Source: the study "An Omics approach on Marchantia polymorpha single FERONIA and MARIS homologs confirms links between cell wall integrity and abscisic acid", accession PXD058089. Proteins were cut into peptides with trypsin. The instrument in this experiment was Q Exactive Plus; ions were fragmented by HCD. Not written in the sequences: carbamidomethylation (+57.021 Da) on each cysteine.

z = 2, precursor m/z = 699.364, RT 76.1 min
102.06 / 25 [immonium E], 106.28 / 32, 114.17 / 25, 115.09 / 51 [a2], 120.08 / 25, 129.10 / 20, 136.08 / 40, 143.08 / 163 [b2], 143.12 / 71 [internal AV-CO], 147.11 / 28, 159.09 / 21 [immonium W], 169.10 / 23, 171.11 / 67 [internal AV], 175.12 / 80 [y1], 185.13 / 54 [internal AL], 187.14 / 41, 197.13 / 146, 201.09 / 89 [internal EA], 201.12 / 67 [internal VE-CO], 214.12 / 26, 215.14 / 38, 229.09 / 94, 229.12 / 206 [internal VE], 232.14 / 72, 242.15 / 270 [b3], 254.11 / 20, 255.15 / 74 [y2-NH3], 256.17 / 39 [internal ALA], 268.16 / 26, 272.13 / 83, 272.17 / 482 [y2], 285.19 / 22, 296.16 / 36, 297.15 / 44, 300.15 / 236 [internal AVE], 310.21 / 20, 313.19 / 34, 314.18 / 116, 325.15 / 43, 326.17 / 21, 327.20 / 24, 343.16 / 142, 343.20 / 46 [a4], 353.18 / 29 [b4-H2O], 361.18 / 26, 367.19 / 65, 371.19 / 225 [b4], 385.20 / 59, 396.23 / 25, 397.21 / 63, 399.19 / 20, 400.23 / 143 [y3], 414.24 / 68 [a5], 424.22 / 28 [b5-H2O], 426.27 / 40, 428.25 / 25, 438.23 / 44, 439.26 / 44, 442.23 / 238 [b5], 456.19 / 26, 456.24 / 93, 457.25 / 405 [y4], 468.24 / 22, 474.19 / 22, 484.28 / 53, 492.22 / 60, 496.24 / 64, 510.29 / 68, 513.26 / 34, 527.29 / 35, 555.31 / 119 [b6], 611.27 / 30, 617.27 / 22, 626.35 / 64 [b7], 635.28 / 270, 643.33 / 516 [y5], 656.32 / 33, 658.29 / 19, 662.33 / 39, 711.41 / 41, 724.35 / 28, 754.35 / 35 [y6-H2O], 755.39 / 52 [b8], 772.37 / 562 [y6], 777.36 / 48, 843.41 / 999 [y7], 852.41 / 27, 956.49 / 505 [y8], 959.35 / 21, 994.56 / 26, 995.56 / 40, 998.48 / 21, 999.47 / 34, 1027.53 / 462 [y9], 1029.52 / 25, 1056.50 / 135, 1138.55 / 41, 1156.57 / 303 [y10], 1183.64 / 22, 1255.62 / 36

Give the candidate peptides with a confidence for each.
AAVEALAEWGQPR [high]
Probably mixed in: GGGGIGFQLDYGEK, 2+, precursor 699.34. Ions: y1 147.11, b4 229.09, y4 496.24, y5 611.27, y6 724.35, y7 852.41, y9 1056.50